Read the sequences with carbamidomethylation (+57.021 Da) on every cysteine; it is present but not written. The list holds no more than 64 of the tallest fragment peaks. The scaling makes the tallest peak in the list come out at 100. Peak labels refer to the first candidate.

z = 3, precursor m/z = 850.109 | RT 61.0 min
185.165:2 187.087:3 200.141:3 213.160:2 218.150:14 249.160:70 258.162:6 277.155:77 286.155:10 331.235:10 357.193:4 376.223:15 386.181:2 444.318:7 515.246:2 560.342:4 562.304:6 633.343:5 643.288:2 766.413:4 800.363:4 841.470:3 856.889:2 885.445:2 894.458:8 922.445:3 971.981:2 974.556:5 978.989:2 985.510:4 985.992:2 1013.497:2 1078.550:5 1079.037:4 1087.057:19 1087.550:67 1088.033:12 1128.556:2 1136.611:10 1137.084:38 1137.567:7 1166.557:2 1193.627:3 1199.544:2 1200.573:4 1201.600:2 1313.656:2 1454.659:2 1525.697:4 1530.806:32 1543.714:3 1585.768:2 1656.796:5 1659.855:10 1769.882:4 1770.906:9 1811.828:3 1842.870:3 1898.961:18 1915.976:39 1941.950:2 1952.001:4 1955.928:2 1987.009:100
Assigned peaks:
218.150	y2
331.235	y3
444.318	y4
974.556	y9
1530.806	y14
1659.855	y15
894.458	y16^2
1915.976	y17
1987.009	y18
1087.057	y19^2
277.155	b2
376.223	b3
562.304	b4
633.343	b5
1201.600	b21^2
200.141	y2-H2O
1769.882	y16-H2O
1770.906	y16-NH3
885.445	y16-H2O^2
1898.961	y17-NH3
1078.550	y19-NH3^2
249.160	a2
185.165	int(LV-CO)
213.160	int(LV)
258.162	int(VW-CO)
286.155	int(VW)
357.193	int(VWA)
386.181	int(WAQ)
Peptide candidates:
- YLVWAQQEPSRTDENSSLLLAK (confidence 99%)
Modified residues: none
Chemical formula: C113H178N30O37
Bonds covered: 12 of 21
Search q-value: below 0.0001
From protein: non-reducing end alpha-L-arabinofuranosidase (SMACR_08931, A0A8S8ZM34)
Position in protein: 169-190
Taxon: Sordaria macrospora
Precursor neutral mass: 2547.305 Da

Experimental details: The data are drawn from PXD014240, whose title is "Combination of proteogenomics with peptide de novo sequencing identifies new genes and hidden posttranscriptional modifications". Source species: Sordaria macrospora. Sample conditions: strain: R19027 (wild type); genotype: wild type; genome: PRJNA391581; material: mycelium; time: 7 days; medium: BMM liquid medium; method: trypsin digestion, pH 8. Protein digestion was performed with trypsin.